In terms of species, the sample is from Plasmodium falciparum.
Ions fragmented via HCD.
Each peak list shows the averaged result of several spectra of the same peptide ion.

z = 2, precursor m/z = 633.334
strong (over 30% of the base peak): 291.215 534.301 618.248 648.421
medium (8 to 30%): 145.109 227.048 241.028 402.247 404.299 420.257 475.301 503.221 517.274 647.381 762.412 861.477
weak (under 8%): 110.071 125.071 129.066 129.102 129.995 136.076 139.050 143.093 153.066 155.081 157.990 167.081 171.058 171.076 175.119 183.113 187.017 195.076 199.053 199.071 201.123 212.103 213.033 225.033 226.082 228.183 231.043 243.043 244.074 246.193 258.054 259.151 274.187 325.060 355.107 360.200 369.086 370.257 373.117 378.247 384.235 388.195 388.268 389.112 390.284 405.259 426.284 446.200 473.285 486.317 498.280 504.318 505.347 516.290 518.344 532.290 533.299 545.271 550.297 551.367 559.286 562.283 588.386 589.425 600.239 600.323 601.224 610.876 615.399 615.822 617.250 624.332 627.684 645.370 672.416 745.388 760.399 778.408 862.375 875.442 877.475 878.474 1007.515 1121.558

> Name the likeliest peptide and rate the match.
{"[iTRAQ4plex]-NEDDPFLK[iTRAQ4plex]": "very strong"}

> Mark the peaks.
y4 (648.421), b4 (618.248), y1 (291.215), b3 (503.221), y2 (404.299), intact tag (145.109), prec-H2O^2 (624.332), y3 (551.367), b1 (259.151), b2 (388.195), b4-NH3 (601.224), b4-H2O (600.239), y6 (878.474), b6 (862.375), y1-NH3 (274.187), y7 (1007.515), a2 (360.200)

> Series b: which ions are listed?
b1, b2, b3, b4 and b6.

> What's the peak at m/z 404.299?
Peak at m/z 404.299, assigned y2: the last 2 residues (LK), charge 1+.